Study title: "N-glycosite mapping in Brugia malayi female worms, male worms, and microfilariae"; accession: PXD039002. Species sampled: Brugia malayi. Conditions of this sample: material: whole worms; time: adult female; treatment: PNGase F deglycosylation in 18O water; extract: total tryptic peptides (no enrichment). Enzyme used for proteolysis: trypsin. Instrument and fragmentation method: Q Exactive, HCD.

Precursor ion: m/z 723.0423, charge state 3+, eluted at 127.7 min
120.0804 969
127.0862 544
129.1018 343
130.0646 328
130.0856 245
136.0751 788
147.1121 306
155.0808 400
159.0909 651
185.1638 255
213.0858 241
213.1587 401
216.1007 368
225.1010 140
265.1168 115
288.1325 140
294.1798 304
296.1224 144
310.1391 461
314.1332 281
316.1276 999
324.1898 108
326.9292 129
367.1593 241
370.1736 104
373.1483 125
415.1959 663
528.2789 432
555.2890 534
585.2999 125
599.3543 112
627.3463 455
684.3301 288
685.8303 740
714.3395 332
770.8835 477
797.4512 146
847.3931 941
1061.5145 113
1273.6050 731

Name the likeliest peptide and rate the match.
WEVLVIGPPDTLYEGGFFK
Confidence: 99%

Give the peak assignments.
y1+ 147.1121; y2+ 294.1798; y5+ 555.2890; y6+ 684.3301; y7+ 847.3931; y9+ 1061.5145; y11+ 1273.6050; y12++ 685.8303; y13++ 714.3395; y14++ 770.8835; b2+ 316.1276; b3+ 415.1959; b4+ 528.2789; b5+ 627.3463; b7+ 797.4512; y1-H2O+ 129.1018; y1-NH3+ 130.0856; a2+ 288.1325; a5+ 599.3543; internal GP-CO 127.0862; internal GP 155.0808; internal VL-CO 185.1638; internal PD 213.0858; internal VL 213.1587; internal PDT-H2O 296.1224; internal PPD 310.1391; internal PDT 314.1332; internal GPPD 367.1593; immonium F 120.0804; immonium Y 136.0751; immonium W 159.0909

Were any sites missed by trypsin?
Missed sites: 0.

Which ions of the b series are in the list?
b2, b3, b4, b5 and b7.